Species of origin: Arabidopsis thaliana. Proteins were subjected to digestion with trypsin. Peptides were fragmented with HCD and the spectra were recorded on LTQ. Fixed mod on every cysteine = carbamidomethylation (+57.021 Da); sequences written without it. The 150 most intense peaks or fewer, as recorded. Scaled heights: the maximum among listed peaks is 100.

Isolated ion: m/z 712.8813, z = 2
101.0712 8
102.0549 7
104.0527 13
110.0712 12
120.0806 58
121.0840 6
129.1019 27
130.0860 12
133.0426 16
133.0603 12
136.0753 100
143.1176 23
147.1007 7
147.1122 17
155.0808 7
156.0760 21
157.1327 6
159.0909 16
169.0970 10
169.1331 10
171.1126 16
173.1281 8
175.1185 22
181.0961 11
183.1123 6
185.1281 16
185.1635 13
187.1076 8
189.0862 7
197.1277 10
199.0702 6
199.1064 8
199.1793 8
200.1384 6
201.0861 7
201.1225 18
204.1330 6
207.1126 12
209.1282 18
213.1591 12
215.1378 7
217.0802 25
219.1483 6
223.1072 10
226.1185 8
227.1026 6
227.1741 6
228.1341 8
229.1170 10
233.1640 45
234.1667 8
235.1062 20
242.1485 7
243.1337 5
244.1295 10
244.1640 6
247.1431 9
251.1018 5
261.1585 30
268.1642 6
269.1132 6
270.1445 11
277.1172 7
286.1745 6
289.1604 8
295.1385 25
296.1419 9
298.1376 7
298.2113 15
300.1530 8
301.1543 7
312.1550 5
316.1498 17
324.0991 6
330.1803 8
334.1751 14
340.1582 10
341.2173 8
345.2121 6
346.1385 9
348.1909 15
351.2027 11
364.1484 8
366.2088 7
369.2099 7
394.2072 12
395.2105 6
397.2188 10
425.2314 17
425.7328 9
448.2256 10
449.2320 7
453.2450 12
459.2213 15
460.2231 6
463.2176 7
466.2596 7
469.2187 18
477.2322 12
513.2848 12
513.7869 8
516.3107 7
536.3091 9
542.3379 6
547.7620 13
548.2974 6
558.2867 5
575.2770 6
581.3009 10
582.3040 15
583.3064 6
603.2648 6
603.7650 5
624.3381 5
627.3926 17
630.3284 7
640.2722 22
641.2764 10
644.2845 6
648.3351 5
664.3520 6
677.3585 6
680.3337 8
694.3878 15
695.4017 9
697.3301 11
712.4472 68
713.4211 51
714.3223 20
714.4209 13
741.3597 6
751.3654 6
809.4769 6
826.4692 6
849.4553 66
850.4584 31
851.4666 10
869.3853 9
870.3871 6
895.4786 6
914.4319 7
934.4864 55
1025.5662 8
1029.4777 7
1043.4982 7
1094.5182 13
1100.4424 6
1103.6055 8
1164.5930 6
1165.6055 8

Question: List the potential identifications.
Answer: LFSEVPQNIQLH, probability 99%

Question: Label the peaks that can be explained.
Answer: 156.0760 y1, 397.2188 y3, 624.3381 y5, 849.4553 y7, 425.2314 y7^2, 1164.5930 y10, 261.1585 b2, 348.1909 b3, 477.2322 b4, 330.1803 b3-18, 459.2213 b4-18, 558.2867 b5-18, 233.1640 a2, 298.1376 internal-SEV-18, 316.1498 internal-SEV, 340.1582 internal-PQN, 346.1385 internal-FSE-18, 364.1484 internal-FSE, 453.2450 internal-PQNI, 463.2176 internal-FSEV, 581.3009 internal-PQNIQ, 694.3878 internal-PQNIQL, 101.0712 Q immonium, 102.0549 E immonium, 110.0712 H immonium, 120.0806 F immonium, 121.0840 F immonium 13C, 234.1667 a2 13C, 425.7328 y7^2 13C, 460.2231 b4-18 13C, 850.4584 y7 13C, 851.4666 y7 13C2, 1165.6055 y10 13C

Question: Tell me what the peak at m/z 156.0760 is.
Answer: m/z 156.0760 is due to y1, that is, the last residue (H), charge 1+.

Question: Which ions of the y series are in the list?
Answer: y1, y3, y5, y7 and y10.